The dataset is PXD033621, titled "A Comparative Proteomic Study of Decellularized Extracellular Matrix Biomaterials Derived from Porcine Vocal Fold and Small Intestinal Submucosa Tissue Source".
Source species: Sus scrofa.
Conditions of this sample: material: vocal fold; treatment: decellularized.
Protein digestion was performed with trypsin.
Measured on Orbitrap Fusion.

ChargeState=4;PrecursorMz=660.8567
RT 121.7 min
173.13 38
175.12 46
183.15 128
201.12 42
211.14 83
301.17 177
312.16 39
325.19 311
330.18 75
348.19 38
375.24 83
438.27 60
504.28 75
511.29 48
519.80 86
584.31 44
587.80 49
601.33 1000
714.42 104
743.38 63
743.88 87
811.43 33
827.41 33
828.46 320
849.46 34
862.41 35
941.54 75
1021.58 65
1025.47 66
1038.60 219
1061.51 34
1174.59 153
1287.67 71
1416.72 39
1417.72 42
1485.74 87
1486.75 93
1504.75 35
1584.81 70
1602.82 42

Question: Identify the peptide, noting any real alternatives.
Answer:
1. LSFLYLDHNALESVPLNLPESLR [99%]

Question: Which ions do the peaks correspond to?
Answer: y5 = 601.33; y7 = 828.46; internal PLN = 325.19; y9 = 1038.60; y5 2+ = 301.17; b10 = 1174.59; internal PL-CO = 183.15; y6 = 714.42; b13-H2O isotope = 1486.75; b13-H2O = 1485.74; b13-H2O 2+ isotope = 743.88; y9 2+ = 519.80; internal PL = 211.14; y3 = 375.24; y8 = 941.54; b3-H2O = 330.18; y4 = 504.28; b11 = 1287.67; b14-H2O = 1584.81; y9-NH3 = 1021.58; b13-H2O 2+ = 743.38; internal PLNL = 438.27; b10 2+ = 587.80; y9-NH3 2+ = 511.29; y1 = 175.12; y5-NH3 = 584.31; b14 = 1602.82; b12 isotope = 1417.72; b2 = 201.12; b12 = 1416.72; a2 = 173.13; b3 = 348.19; y7-NH3 = 811.43